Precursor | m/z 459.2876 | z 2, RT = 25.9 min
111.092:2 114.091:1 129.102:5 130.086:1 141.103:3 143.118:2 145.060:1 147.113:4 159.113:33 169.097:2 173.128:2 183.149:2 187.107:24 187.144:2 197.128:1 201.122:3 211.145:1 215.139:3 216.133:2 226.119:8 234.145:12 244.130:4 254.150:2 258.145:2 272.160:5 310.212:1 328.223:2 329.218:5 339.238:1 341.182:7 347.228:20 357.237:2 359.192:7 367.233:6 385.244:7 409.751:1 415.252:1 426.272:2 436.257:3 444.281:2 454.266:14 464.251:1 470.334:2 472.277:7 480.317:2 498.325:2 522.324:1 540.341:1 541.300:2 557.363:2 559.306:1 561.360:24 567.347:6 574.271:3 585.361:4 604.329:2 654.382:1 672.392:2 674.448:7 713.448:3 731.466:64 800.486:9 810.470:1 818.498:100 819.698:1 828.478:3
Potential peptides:
1. VSGLTILSK [secure, 99%]
Chemical formula: C41H76N10O13
Monoisotopic mass: 916.5593 Da
Error: +1.4 ppm
Share of listed intensity explained: 79%
Cleavages seen: 7 of 8
Source protein: Lysine--tRNA ligase (lysS, B2UQ97)
Location: 129-137
Organism: Akkermansia muciniphila
Measured neutral mass: 916.561 Da
Order not shown by the fragments: T5-I6
Peak assignments: y1-H2O at 129.102, y1-NH3 at 130.086, internal SG at 145.060, y1 at 147.113, a2 at 159.113, b2-H2O at 169.097, internal LS-CO at 173.128, b2 at 187.107, internal LT-CO at 187.144, internal LT-H2O at 197.128, internal LS at 201.122, internal LT at 215.139, a3 at 216.133, b3-H2O at 226.119, y2 at 234.145, b3 at 244.130, internal GLT-H2O at 254.150, internal SGL at 258.145, internal GLT at 272.160, internal LTI-H2O at 310.212, internal LTI at 328.223, y3-H2O at 329.218, y3 at 347.228, internal SGLT at 359.192, internal GLTI at 385.244, y8++ at 409.751, internal TILS at 415.252, y5 at 561.360, y6 at 674.448, y7 at 731.466, y8-H2O at 800.486, y8 at 818.498

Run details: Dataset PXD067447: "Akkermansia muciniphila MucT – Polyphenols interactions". This one is from Akkermansia muciniphila ATCC BAA-835. The sample: strain: MucT (ATCC BAA-835); material: cells; medium: basal medium; treatment: vehicle control; time: 12 h. The sample was digested using trypsin. Data were collected with HCD fragmentation on Orbitrap Exploris 480.